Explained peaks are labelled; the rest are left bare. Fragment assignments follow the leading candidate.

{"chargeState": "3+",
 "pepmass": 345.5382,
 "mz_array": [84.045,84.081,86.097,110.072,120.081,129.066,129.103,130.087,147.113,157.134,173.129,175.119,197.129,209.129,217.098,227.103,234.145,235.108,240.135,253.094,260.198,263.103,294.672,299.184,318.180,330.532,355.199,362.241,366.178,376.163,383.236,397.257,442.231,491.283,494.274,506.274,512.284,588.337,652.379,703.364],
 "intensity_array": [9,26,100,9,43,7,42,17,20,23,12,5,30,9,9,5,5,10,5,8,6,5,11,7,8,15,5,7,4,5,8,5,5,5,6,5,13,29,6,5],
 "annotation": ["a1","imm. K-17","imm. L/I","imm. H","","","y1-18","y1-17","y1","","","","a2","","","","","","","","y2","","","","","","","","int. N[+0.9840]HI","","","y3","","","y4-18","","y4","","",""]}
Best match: [-18.0106]-EIGIKN[+0.9840]HIK 99%
Calculated mass: 1033.5920 Da
Error: +0.7 ppm
Observed mass: 1033.593 Da
Stretches of unproven order: E1-K5

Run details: The sample originates from Borreliella burgdorferi. Experimental condition: run type: fraction series; strain: B31-5A4; extract: total proteome, high pH reversed-phase fractionation; fraction: fraction 12.